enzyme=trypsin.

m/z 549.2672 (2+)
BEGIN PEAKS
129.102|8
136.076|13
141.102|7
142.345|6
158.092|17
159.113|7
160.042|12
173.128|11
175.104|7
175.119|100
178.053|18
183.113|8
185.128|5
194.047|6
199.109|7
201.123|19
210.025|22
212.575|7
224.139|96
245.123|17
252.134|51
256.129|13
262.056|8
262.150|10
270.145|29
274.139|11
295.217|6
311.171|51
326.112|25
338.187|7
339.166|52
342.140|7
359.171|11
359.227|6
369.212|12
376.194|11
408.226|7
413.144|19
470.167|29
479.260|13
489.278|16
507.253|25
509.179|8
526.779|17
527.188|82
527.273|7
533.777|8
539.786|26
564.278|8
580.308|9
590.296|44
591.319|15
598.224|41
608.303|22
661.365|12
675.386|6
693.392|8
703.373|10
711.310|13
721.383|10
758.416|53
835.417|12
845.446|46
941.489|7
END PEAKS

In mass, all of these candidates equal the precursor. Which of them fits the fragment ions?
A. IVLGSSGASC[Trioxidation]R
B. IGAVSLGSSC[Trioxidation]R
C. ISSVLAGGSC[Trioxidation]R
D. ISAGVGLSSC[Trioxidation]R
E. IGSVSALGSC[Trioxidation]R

Candidate C, ISSVLAGGSC[Trioxidation]R.

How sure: fairly high, 90%
Peak annotations: 175.119 y1, 326.112 y2, 413.144 y3, 470.167 y4, 527.188 y5, 598.224 y6, 711.310 y7, 201.123 b2, 158.092 y1-NH3, 509.179 y5-H2O, 183.113 b2-H2O, 270.145 b3-H2O, 369.212 b4-H2O, 173.128 a2, 256.129 internal-SSV-H2O, 274.139 internal-SSV